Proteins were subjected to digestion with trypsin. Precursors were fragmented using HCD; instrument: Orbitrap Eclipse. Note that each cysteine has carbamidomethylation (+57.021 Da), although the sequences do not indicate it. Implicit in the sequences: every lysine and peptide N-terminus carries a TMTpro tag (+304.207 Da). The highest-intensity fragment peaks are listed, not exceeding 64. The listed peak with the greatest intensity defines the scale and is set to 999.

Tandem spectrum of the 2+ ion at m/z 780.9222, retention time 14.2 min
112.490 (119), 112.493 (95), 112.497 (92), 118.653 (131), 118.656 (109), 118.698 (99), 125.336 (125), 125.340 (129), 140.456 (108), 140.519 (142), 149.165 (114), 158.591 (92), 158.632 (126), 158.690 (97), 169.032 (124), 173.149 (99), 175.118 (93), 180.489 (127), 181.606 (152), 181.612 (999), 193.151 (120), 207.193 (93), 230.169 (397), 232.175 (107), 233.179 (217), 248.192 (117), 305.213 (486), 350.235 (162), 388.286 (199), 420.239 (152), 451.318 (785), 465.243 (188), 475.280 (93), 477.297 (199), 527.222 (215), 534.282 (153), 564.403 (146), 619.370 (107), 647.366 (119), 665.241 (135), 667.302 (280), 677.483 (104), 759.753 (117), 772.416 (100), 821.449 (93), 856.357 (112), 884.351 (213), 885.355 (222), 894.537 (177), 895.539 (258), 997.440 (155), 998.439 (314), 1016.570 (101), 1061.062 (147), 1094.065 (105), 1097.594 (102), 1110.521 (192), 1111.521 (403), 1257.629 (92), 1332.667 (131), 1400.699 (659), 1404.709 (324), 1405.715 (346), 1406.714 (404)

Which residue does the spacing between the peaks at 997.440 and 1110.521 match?
That is a gap of 113.081, so it matches leucine or isoleucine (L/I) (residue mass 113.084).

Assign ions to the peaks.
whole tag (305.213), y1 (451.318), b1 (465.243), y2 (564.403), b3 (667.302), y3 (677.483), a5 (856.357), b5 (884.351), b5 isotope (885.355), y5 (894.537), b6 (997.440), b7 (1110.521)

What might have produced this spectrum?
CSDGCLIK, very strong

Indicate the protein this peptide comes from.
RNA ligase 1 (RLIG1, Q8N999), residues 256 to 263.

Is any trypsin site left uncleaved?
No missed cleavages.

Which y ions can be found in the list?
y1, y2, y3 and y5.

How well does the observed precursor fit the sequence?
Calculation gives m/z 780.9221, hence an error of +0.1 ppm.